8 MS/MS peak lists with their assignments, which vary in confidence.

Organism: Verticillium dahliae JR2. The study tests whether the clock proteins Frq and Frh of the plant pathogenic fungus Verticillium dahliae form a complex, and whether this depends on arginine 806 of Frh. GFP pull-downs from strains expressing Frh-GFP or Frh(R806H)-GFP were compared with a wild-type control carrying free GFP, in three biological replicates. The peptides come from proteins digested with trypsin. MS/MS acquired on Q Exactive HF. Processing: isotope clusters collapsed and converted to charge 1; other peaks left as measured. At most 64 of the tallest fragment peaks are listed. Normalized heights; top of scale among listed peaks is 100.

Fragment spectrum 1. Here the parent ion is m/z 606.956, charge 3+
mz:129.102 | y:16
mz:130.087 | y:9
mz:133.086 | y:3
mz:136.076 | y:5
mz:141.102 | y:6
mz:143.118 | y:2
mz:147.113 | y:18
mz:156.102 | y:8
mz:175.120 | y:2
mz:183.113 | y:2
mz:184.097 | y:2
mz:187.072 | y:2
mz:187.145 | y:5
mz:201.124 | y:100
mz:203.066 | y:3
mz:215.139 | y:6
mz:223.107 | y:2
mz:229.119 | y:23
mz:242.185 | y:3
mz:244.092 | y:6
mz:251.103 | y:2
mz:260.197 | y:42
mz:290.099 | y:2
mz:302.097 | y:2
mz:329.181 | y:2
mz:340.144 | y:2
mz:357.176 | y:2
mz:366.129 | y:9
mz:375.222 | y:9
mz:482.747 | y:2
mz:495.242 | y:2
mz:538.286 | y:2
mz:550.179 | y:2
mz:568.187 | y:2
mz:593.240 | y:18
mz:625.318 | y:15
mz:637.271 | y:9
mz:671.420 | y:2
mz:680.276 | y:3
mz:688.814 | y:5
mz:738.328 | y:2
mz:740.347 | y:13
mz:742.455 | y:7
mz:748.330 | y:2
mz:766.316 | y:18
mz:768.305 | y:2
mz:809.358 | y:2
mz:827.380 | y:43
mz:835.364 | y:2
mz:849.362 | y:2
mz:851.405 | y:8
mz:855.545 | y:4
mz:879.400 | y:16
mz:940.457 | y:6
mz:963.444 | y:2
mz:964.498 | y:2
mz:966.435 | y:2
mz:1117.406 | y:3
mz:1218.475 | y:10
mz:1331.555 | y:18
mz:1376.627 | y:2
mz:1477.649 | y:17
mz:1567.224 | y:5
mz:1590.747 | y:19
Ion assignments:
147.113: y1 +K
260.197: y2 +L
375.222: y3 +D
538.286: y4 +Y
625.318: y5 +S
740.347: y6 +D
827.380: y7 +S
940.457: y8 +I
1376.627: y12
688.814: y12 2+
1477.649: y13 +T
1590.747: y14 +L
229.119: b2 +DI
766.316: b7
879.400: b8 +L
129.102: y1-H2O
130.087: y1-NH3
242.185: y2-H2O
809.358: y7-H2O
201.124: a2
738.328: a7
851.405: a8
187.145: internal-LT-CO
203.066: internal-SD
215.139: internal-LT
223.107: internal-SY-CO
251.103: internal-SY
290.099: internal-SDS
366.129: internal-DSY
136.076: immonium Y
ID: DILTGDELISDSYDLK, carrying a sodium ion in place of a proton (+21.982 Da) at an undetermined site
Probability: 0.90

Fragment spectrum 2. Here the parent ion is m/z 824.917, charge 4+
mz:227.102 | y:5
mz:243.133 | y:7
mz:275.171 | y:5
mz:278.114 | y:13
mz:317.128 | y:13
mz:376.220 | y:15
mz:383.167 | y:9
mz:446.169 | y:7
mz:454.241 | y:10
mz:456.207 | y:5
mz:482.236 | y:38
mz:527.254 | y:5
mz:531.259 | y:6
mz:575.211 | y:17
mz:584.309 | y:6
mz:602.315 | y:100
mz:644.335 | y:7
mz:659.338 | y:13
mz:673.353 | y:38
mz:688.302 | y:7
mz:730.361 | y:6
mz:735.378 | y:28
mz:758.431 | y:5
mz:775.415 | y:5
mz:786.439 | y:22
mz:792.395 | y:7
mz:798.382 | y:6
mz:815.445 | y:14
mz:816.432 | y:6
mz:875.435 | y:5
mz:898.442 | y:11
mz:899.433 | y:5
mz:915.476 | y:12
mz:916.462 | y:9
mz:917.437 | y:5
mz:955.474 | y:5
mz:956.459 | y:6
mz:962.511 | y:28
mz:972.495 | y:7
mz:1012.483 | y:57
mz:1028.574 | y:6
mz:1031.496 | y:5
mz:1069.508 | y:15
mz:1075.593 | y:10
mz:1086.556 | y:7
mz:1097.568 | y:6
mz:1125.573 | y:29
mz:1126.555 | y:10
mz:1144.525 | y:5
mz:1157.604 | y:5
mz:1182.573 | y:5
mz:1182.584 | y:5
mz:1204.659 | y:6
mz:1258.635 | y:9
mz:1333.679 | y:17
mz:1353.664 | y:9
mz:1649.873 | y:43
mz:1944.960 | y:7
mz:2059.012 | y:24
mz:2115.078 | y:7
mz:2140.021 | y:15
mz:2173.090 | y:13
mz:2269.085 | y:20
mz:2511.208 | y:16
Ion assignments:
275.171: y2 +QK
376.220: y3 +T
602.315: y5 +PE
673.353: y6 +A
786.439: y7 +L
915.476: y8 +E
1028.574: y9 +I
1157.604: y10 +E
1258.635: y11 +T
972.495: y16 2+
2059.012: y17 +D
1086.556: y18 2+ +L
383.167: b4
482.236: b5 +V
735.378: b8 +PGV
898.442: b9 +Y
1012.483: b10 +N
1125.573: b11 +I
1353.664: b13 +LD
2140.021: b19
2269.085: b20 +E
2511.208: b22 +IE
875.435: b23 3+ +L
584.309: y5-H2O
1126.555: b20-NH3 2+
1182.584: b21-H2O 2+
454.241: a5
1097.568: a11
227.102: internal-PE
243.133: internal-LE
278.114: internal-YN
456.207: internal-PETQ
531.259: internal-PGVYN
ID: ASSHVPGVYNILDLEEEK(+57.02)TEIELAPETQK
Probability: 0.25
Other contenders: ASSHVPGVYNILDLEEE(+57.02)KTEIELAPETQK - 0.15; ASSHVPGVYNILDLEE(+57.02)EKTEIELAPETQK - 0.15; ASSHVPGVYNILDLE(+57.02)EEKTEIELAPETQK - 0.15

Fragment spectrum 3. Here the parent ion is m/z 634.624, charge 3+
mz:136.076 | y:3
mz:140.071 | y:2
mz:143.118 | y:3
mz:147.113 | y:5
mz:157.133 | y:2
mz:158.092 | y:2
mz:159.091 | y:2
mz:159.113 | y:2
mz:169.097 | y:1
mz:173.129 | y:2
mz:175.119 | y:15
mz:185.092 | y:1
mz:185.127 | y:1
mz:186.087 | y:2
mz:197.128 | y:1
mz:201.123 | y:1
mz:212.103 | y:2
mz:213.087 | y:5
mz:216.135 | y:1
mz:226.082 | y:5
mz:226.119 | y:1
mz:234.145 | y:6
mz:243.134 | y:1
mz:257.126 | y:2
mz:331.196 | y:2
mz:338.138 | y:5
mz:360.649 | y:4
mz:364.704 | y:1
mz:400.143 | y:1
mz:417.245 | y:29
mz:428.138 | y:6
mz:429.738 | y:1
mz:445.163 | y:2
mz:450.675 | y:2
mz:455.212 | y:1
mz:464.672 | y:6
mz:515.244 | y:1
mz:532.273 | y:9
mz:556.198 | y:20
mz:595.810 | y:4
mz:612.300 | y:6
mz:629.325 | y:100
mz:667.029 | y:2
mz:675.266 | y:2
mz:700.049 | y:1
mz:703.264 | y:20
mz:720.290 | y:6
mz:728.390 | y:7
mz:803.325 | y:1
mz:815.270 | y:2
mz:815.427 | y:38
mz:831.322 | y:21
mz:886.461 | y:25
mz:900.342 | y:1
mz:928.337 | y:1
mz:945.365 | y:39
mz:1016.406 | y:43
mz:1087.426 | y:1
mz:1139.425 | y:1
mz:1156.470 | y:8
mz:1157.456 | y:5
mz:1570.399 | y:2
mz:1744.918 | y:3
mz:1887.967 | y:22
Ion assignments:
175.119: y1 +R
417.245: y3 +LE
532.273: y4 +D
629.325: y5 +P
728.390: y6 +V
364.704: y6 2+
815.427: y7 +S
886.461: y8 +A
428.138: b3 +C(+39.99)FH
556.198: b4 +Q
703.264: b5 +F
831.322: b6 +Q
945.365: b7 +N
1016.406: b8 +A
1087.426: b9 +A
158.092: y1-NH3
515.244: y4-NH3
612.300: y5-NH3
928.337: b7-NH3
464.672: b7-NH3 2+
1156.470: b10-H2O
1157.456: b10-NH3
400.143: a3
675.266: a5
803.325: a6
185.092: internal-PD-CO
186.087: internal-NA
197.128: internal-VP
213.087: internal-PD
243.134: internal-LE
257.126: internal-NAA
455.212: internal-PDLE
ID: C(+39.99)FHQFQNAASVPDLER
Probability: 0.70

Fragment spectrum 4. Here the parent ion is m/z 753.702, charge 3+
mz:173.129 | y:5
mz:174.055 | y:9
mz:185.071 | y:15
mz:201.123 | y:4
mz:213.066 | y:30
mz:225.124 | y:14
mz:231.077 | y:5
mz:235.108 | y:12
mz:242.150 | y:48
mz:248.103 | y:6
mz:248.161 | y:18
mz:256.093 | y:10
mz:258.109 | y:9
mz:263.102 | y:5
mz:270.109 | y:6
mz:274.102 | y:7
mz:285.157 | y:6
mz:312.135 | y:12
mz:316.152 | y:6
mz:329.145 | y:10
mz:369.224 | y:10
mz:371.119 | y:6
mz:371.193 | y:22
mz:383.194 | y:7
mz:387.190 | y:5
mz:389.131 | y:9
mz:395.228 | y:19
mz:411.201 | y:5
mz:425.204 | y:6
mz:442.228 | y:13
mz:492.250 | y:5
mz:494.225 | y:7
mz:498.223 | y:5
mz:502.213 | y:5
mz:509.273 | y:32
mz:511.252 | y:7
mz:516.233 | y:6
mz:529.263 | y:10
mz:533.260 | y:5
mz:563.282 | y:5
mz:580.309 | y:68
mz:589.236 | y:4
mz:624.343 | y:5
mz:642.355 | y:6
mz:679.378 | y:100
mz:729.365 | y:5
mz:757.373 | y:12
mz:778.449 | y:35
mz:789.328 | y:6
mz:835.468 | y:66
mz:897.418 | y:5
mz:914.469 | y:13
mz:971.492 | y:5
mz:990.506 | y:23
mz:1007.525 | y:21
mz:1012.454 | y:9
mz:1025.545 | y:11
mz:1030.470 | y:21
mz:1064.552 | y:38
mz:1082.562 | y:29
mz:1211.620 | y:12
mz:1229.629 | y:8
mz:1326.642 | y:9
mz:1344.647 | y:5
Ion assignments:
248.161: y2 +TK
395.228: y3 +F
509.273: y4 +N
580.309: y5 +A
679.378: y6 +V
778.449: y7 +V
835.468: y8 +G
1025.545: y9 +W(+3.99)
1082.562: y10 +G
1229.629: y11 +F
1344.647: y12 +D
242.150: b2 +LQ
371.193: b3 +E
442.228: b4 +A
529.263: b5 +S
757.373: b7 +LD
1030.470: b10 +GTD
492.250: y4-NH3
563.282: y5-NH3
1007.525: y9-H2O
1064.552: y10-H2O
1211.620: y11-H2O
1326.642: y12-H2O
225.124: b2-NH3
425.204: b4-NH3
511.252: b5-H2O
1012.454: b10-H2O
173.129: internal-SL-CO
201.123: internal-SL
235.108: internal-DF-CO
248.103: internal-GW(+3.99)
256.093: internal-DGT-H2O
258.109: internal-QE
263.102: internal-DF
274.102: internal-DGT
285.157: internal-VAN
316.152: internal-SLD
329.145: internal-QEA
387.190: internal-ASLD
389.131: internal-DGTD
ID: LQEASLDGTDFGW(+3.99)GVVANFTK
Probability: 0.90
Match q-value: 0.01

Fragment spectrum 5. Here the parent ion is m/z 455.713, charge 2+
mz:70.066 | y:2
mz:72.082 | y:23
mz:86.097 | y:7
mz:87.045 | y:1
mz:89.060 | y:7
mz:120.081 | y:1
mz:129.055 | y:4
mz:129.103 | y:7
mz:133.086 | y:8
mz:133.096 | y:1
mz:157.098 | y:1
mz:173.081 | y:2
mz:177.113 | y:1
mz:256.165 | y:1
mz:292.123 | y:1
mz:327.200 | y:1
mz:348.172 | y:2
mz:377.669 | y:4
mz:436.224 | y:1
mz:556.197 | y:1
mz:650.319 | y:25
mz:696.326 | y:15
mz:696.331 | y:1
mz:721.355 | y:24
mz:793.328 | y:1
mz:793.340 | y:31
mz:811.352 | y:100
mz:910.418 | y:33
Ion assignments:
556.197: y5
157.098: b2 +GV
256.165: b3 +V
793.340: b8
129.103: a2
910.418: p
72.082: immonium V
86.097: immonium L/I
ID: GVVVDGLDV with a calcium ion in place of two protons (+37.947 Da); the site is not settled
Probability: 0.65

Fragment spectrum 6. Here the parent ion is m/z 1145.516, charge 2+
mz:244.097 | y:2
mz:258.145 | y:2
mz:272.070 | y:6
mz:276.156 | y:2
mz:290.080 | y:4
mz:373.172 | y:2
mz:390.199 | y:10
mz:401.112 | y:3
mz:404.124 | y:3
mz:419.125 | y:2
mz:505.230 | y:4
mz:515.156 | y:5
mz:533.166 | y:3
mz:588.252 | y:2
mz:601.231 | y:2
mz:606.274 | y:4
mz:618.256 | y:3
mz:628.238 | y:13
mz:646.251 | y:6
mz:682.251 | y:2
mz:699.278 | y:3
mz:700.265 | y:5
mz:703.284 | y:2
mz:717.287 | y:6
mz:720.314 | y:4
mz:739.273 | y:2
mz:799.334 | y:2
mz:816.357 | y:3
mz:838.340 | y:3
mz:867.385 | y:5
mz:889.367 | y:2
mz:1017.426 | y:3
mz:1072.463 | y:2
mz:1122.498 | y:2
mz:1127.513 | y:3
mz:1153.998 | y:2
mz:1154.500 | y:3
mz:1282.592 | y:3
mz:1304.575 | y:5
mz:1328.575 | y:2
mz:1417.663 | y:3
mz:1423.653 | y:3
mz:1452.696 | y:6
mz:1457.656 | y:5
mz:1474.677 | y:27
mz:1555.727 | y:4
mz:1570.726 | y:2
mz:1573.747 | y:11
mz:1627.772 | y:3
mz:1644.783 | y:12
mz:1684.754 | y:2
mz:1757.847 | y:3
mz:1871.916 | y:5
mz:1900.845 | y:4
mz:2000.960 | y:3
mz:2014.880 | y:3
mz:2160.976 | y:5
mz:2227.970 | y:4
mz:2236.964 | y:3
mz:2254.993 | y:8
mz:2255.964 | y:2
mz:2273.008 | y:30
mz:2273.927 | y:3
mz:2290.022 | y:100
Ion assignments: no assignments
ID: unassigned

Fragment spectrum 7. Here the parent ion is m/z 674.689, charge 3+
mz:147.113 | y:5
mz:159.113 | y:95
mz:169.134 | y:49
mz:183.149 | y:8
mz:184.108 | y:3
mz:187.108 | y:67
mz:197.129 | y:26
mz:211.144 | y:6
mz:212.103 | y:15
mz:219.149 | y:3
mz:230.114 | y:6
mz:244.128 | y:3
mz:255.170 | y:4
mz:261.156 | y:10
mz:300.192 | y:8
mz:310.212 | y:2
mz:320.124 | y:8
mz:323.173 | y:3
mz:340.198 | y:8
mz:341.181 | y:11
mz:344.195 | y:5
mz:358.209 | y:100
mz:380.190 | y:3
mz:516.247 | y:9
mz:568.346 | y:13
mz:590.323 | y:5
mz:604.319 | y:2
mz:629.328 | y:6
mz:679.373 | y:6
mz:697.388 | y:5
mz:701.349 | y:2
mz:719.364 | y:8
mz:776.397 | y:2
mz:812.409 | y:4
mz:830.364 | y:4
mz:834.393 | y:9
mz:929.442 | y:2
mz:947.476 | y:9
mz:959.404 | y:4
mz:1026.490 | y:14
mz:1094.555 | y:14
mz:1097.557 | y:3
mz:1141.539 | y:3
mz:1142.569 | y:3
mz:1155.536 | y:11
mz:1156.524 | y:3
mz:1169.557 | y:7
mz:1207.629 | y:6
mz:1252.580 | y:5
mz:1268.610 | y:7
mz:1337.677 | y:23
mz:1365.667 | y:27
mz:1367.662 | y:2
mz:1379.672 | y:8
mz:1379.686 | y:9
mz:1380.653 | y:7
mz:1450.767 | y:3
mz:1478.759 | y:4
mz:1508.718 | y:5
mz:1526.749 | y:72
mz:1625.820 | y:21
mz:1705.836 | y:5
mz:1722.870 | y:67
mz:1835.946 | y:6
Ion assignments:
147.113: y1 +K
261.156: y2 +N
358.209: y3 +P
568.346: y5 +PI
697.388: y6 +E
834.393: y7 +D(+21.98)
947.476: y8 +L
1094.555: y9 +F
1207.629: y10 +L
604.319: y10 2+
1379.686: y12 +GD
1526.749: y13 +F
1625.820: y14 +V
1722.870: y15 +P
1835.946: y16 +L
187.108: b2 +SV
300.192: b3 +L
244.128: y2-NH3
340.198: y3-H2O
341.181: y3-NH3
679.373: y6-H2O
1705.836: y15-NH3
159.113: a2
169.134: internal-PV-CO
183.149: internal-LP-CO
184.108: internal-PN-CO
197.129: internal-PV
211.144: internal-LP
212.103: internal-PN
310.212: internal-VLP
320.124: internal-FGD
344.195: internal-PVF
516.247: internal-PVFGD
629.328: internal-PVFGDL
ID: SVLPVFGDLFLDEPIPNK with a sodium ion in place of a proton (+21.982 Da); the site is not settled
Probability: 0.90

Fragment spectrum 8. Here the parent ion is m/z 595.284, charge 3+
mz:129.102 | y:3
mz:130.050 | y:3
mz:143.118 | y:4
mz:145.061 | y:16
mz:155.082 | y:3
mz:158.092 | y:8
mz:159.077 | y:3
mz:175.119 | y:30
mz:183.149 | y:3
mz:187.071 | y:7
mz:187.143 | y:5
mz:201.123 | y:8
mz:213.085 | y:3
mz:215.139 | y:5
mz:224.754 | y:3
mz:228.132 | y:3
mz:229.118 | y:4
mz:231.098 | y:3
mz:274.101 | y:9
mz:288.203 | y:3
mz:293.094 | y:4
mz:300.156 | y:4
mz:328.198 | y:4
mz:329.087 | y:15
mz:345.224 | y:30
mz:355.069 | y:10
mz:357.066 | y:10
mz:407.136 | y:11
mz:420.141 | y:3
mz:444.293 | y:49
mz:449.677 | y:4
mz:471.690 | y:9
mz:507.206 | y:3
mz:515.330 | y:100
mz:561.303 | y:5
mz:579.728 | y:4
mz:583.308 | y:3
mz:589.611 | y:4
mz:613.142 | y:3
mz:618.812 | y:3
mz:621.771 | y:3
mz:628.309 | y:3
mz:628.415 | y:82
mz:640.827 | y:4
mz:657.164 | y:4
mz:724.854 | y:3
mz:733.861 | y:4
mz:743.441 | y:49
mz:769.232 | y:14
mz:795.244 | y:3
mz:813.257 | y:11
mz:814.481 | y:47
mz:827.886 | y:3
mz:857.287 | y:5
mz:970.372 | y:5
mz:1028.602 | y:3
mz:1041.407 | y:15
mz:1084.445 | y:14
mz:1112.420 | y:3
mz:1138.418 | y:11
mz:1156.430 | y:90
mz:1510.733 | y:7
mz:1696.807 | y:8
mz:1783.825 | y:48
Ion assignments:
175.119: y1 +R
288.203: y2 +L
345.224: y3 +G
444.293: y4 +V
515.330: y5 +A
628.415: y6 +I
743.441: y7 +D
814.481: y8 +A
1028.602: y10 +TI
640.827: y12 2+ +D(+37.95)V
1510.733: y14 +TE
1696.807: y16 +GE
145.061: b2 +SG
274.101: b3 +E
657.164: b6 +TED(+37.95)
857.287: b8 +VT
970.372: b9 +I
1041.407: b10 +A
1156.430: b11 +D
158.092: y1-NH3
328.198: y3-NH3
1138.418: b11-H2O
589.611: p-NH3 3+
159.077: internal-GE-CO
187.071: internal-GE
187.143: internal-TI-CO
201.123: internal-VT
213.085: internal-ET-H2O
215.139: internal-TI
228.132: internal-AVG
229.118: internal-DI
231.098: internal-ET
300.156: internal-IAD
ID: SGETEDVTIADIAVGLR with a calcium ion in place of two protons (+37.947 Da); the site is not settled
Probability: 0.90